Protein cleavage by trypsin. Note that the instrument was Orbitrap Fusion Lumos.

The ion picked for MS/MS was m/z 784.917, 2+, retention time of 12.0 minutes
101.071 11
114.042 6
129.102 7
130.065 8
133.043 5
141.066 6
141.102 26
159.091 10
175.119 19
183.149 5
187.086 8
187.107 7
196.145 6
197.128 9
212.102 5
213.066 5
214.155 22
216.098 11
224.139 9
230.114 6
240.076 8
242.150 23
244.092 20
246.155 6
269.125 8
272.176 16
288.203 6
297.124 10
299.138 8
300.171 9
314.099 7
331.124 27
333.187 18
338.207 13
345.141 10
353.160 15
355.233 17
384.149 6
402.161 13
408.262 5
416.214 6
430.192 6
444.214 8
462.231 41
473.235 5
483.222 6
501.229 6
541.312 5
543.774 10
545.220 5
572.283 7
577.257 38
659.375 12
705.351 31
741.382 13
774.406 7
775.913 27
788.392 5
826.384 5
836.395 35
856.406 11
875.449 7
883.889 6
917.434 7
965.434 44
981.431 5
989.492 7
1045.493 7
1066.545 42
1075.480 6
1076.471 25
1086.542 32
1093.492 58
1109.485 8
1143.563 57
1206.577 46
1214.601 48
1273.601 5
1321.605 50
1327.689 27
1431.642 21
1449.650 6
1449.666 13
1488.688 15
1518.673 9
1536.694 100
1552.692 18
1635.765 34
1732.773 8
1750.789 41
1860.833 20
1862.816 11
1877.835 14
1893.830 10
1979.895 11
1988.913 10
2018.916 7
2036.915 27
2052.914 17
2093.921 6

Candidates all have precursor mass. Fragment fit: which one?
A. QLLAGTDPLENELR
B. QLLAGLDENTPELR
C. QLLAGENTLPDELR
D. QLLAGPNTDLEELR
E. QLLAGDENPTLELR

Option D. Ion types: b and y; matched: 10 for A, 10 for B, 10 for C, 14 for D and 10 for E.

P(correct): 99%
Annotation: 175.119 [y1] | 288.203 [y2] | 659.375 [y5] | 774.406 [y6] | 875.449 [y7] | 989.492 [y8] | 1086.542 [y9] | 543.774 [y9^2+] | 1143.563 [y10] | 572.283 [y10^2+] | 1214.601 [y11] | 1327.689 [y12] | 242.150 [b2] | 355.233 [b3] | 224.139 [b2-H2O] | 338.207 [b3-NH3] | 408.262 [b4-H2O] | 101.071 [a1] | 214.155 [a2] | 775.913 [parent-H2O^2+] | 269.125 [int GPN] | 331.124 [int NTD]